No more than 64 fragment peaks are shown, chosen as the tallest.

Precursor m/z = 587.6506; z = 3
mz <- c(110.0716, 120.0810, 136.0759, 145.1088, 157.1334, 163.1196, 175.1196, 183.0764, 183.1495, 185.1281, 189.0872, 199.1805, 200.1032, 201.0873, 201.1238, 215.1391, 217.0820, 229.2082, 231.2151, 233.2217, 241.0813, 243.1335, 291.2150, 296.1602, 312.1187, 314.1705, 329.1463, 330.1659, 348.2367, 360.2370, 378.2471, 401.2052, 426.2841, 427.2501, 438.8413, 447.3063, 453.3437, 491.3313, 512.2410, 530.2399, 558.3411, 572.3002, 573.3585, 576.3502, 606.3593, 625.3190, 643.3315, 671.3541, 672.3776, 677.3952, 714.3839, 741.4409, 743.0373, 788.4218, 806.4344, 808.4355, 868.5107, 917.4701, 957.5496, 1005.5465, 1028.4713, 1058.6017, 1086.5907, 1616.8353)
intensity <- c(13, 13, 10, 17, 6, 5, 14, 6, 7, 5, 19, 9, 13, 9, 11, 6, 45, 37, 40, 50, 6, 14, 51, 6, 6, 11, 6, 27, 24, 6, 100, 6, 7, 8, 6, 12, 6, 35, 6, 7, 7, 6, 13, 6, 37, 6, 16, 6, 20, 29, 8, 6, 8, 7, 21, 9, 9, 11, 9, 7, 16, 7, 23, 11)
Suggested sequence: SELIEAIAQEADISK[+144.1021] 0.99
Modified residues: an iTRAQ 4-plex tag on K15; Molecular formula: C73[13C]3H129N18[15N]O28; Calculated monoisotopic mass: 1759.9325 Da; Explained intensity: 53%; From protein: DNA-binding protein Hu (hupB, A0A1D3EDV5); Location: 4-18
Fragment annotation: y1 = 291.22 | y2 = 378.25 | y3 = 491.33 | y4 = 606.36 | y5 = 677.40 | y6 = 806.43 | b2 = 217.08 | b3 = 330.17 | b6 = 643.33 | y2-H2O = 360.24 | y6-H2O = 788.42 | y7-NH3 = 917.47 | b6-H2O = 625.32 | a2 = 189.09 | int AI-CO = 157.13 | int EA-H2O = 183.08 | int AI = 185.13 | int AQ = 200.10 | int EA = 201.09 | int IS = 201.12 | int EL-CO = 215.14 | int EL = 243.13 | int IEA-H2O = 296.16 | int IEA = 314.17 | int AQE = 329.15 | whole tag = 145.11

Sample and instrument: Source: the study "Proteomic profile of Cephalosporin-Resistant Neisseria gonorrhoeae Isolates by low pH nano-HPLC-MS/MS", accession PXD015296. Organism: Neisseria gonorrhoeae. Conditions of this sample: material: cells; medium: GC agar; time: 20 h growth; extract: whole-cell lysate, tryptic peptides; itraq channels: reference strain ATCC 49226 (114) and three cephalosporin-resistant clinical isolates (115, 116, 117). The peptides result from digestion with trypsin. Source instrument: Q Exactive.